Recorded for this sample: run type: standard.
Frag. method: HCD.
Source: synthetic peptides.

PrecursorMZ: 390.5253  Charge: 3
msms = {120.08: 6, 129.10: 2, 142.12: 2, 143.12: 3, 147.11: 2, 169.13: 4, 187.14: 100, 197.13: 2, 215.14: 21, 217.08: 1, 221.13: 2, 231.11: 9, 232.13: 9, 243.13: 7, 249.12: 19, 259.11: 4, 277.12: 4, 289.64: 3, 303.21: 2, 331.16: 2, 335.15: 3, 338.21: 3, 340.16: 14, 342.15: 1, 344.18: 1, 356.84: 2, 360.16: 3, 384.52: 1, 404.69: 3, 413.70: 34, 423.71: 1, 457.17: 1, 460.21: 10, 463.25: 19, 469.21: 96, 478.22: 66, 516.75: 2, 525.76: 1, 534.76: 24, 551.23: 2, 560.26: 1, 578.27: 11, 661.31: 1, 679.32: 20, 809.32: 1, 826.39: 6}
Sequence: TLEFTDC[Carbamidomethyl]RK
Assignment confidence: 99%
Modifications: carbamidomethylation on C7
Elemental formula: C49H80N14O17S
Intensity explained: 93%
Bond coverage: 8 of 8
Residues the ladder does not order: none
Peak assignments:
ion	m/z
y1+	147.11
y2+	303.21
y3+	463.25
y3++	232.13
y4+	578.27
y4++	289.64
y5+	679.32
y5++	340.16
y6+	826.39
y6++	413.70
y7++	478.22
y8++	534.76
y8+++	356.84
b2+	215.14
b3+	344.18
y1-H2O+	129.10
y4-H2O+	560.26
y5-H2O+	661.31
y5-H2O++	331.16
y6-H2O++	404.69
y7-H2O++	469.21
y8-H2O++	525.76
b2-H2O+	197.13
a2+	187.14
precursor-H2O+++	384.52
internal TD	217.08
internal FT-CO	221.13
internal FT-H2O	231.11
internal LE	243.13
internal FT	249.12
internal EF-H2O	259.11
internal EF	277.12
imm F	120.08